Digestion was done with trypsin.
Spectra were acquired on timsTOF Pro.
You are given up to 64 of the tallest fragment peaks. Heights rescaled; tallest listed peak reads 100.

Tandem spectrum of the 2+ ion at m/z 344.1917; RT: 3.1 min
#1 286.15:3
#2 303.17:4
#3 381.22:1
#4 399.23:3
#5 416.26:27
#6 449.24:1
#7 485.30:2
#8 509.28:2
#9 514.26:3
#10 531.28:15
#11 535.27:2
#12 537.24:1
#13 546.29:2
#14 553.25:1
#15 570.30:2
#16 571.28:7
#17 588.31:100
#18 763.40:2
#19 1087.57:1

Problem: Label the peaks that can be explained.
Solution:
416.26	y4
531.28	y5 +D
588.31	y6 +G
399.23	y4-NH3
514.26	y5-NH3
570.30	y6-H2O
571.28	y6-NH3
286.15	y6-NH3++

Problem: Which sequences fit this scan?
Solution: VGDGIAR (confidence 0.98)

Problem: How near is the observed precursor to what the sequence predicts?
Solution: Calculated m/z 344.1928 implies an error of -3.3 ppm.

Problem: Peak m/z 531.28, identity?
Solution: You are looking at y5 at m/z 531.28, which corresponds to the last 5 residues (DGIAR), charge 1+.

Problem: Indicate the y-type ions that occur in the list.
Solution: y4, y5 and y6.

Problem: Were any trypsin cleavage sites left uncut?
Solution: None were missed.